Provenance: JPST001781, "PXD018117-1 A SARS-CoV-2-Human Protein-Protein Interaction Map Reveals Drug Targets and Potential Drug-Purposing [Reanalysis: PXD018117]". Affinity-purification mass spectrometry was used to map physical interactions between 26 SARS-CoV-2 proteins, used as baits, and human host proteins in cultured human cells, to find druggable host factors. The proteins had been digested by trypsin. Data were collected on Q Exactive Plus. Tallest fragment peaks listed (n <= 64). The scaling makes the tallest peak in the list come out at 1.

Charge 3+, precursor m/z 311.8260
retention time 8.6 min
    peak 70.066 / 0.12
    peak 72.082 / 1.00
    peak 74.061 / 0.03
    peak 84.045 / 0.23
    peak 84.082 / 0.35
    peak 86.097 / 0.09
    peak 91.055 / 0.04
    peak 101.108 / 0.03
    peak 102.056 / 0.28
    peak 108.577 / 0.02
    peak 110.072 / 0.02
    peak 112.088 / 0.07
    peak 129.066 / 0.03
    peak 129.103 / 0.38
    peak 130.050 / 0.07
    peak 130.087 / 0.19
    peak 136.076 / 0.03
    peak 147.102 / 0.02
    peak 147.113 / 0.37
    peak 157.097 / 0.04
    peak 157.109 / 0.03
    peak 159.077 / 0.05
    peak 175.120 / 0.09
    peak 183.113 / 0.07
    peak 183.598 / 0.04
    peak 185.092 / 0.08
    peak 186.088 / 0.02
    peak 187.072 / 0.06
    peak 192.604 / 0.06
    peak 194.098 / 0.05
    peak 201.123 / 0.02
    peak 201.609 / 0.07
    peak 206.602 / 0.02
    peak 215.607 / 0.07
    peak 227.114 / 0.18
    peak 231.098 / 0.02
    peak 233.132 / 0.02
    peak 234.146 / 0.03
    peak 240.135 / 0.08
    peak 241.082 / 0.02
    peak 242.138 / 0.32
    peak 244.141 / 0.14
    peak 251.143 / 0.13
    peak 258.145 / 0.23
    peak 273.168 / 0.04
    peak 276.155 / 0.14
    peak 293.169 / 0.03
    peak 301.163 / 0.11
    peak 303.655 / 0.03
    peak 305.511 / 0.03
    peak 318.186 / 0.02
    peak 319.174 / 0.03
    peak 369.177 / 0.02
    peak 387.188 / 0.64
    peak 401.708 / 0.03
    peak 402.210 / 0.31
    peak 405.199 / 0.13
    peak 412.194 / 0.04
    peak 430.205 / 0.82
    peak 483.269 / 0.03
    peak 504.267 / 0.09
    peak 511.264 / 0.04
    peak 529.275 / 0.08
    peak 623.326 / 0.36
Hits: {"SRGEVEEK": "confident"}
Modifications: none
Formula: C37H64N12O16
Theoretical neutral mass: 932.4563 Da
Share of listed intensity explained: 74%
Bond coverage: 6 of 7
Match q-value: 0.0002
Measured neutral mass: 932.456 Da
Assigned peaks: 72.08 is V immonium; 74.06 is y(1)^2; 84.05 is E-H2O immonium; 84.08 is K-NH3 immonium; 101.11 is K immonium; 102.06 is E immonium; 112.09 is R-NH3 immonium; 129.10 is y(1)-H2O; 130.09 is y(1)-NH3; 147.11 is y(1); 159.08 is int GE-CO; 187.07 is int GE; 194.10 is y(3)-H2O^2; 206.60 is b(4)-H2O^2; 215.61 is b(4)^2; 227.11 is b(2)-NH3; 244.14 is b(2); 258.15 is y(2)-H2O; 273.17 is a(3); 276.16 is y(2); 301.16 is b(3); 387.19 is y(3)-H2O; 402.21 is a(4); 405.20 is y(3); 412.19 is b(4)-H2O; 430.21 is b(4); 504.27 is y(4); 511.26 is b(5)-H2O; 529.28 is b(5)